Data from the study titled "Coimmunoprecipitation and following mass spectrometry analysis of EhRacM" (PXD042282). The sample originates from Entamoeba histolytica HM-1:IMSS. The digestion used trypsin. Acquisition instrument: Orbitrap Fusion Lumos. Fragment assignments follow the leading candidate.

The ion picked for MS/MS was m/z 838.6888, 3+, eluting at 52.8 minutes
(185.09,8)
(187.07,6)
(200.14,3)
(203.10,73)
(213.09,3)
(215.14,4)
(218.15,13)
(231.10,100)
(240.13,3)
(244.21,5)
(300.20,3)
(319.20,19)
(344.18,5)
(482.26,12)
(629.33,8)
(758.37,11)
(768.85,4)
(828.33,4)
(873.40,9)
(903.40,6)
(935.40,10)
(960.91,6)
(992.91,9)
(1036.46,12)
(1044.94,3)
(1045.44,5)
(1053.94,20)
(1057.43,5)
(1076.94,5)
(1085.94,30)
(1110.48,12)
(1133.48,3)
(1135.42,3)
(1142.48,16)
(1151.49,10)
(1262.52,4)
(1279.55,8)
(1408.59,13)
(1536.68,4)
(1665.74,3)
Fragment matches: y2 +AK (218.15), y3 +T (319.20), y4 +Y (482.26), y5 +F (629.33), y6 +E (758.37), y7 +D (873.40), y8 +Y (1036.46), y9 +D (1151.49), y10 +Q (1279.55), y11 +E (1408.59), y12 +K (1536.68), y12^2 (768.85), y13 +E (1665.74), y15^2 +GM(ox) (935.40), y16^2 +N(deam) (992.91), y17^2 +E (1057.43), y18^2 +G (1085.94), y19^2 +I (1142.48), b2 +TE (231.10), b3 +I (344.18), y2-18 (200.14), y9-18 (1133.48), y10-17 (1262.52), y15-64^2 (903.40), y16-64^2 (960.91), y18-64^2 (1053.94), y18-18^2 (1076.94), y19-64^2 (1110.48), b2-18 (213.09), a2 (203.10), GE internal (187.07)
First choice: TEIGEN(deam)GM(ox)EKEQDYDEFYTAK (confidence 99%)
Modifications: deamidation on N6 and oxidation on M8; Elemental formula: C107H156N24O44S; Monoisotopic mass: 2513.0428 Da; Error: +0.7 ppm; Matched intensity: 92%; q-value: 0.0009; Precursor neutral mass: 2513.045 Da